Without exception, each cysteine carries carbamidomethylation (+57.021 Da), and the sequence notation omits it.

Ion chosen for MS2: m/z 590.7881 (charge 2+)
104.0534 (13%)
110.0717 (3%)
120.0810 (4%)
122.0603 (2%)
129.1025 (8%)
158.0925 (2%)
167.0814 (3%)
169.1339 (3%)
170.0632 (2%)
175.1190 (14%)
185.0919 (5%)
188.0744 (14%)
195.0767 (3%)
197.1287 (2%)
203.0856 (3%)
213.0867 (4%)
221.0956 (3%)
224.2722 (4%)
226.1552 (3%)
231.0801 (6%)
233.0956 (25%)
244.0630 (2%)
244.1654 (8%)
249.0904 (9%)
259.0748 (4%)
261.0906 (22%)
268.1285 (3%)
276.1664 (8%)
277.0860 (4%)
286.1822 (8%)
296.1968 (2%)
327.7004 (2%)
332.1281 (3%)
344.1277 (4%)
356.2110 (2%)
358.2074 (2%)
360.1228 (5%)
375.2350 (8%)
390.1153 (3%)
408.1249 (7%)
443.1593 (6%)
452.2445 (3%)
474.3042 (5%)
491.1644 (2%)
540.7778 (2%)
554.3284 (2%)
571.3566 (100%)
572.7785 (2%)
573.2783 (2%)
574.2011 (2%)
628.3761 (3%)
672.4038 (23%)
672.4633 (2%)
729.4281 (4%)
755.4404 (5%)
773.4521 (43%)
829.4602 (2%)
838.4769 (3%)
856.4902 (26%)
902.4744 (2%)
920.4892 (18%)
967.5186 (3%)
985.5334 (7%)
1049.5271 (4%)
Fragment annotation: 175.1190 -> y_1, 276.1664 -> y_2, 375.2350 -> y_3, 474.3042 -> y_4, 571.3566 -> y_5, 286.1822 -> y_5^2, 672.4038 -> y_6, 773.4521 -> y_7, 920.4892 -> y_8, 1049.5271 -> y_9, 261.0906 -> b_2, 408.1249 -> b_3, 158.0925 -> y_1-NH3, 358.2074 -> y_3-NH3, 554.3284 -> y_5-NH3, 327.7004 -> y_6-H2O^2, 755.4404 -> y_7-H2O, 856.4902 -> y_8-CH4SO, 902.4744 -> y_8-H2O, 985.5334 -> y_9-CH4SO, 344.1277 -> b_3-CH4SO, 390.1153 -> b_3-H2O, 491.1644 -> b_4-H2O, 233.0956 -> a_2, 169.1339 -> PV-CO internal, 197.1287 -> PV internal, 221.0956 -> M[Oxidation]T-CO internal, 231.0801 -> M[Oxidation]T-H2O internal, 249.0904 -> M[Oxidation]T internal, 259.0748 -> EM[Oxidation]-H2O internal, 277.0860 -> EM[Oxidation] internal, 296.1968 -> PVV internal, 104.0534 -> Imm-M
Matches:
#1 MEM[Oxidation]TTPVVTR: 0.99
Modified residues: oxidation on M3
Elemental formula: C48H85N13O17S2
Calculated mass: 1179.5628 Da
Backbone bonds with an ion: 9 of 9

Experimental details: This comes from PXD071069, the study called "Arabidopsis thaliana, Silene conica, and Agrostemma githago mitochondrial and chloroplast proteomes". Sample details: organism: Arabidopsis thaliana; strain: Col-0; material: purified chloroplasts from rosette leaves; time: about 9 weeks after sowing; medium: potting mix, short day (10 h light); extract: PreOmics iST lysis, S-trap tryptic digest. The digest was prepared with trypsin. Run on Q Exactive HF, fragmented with HCD.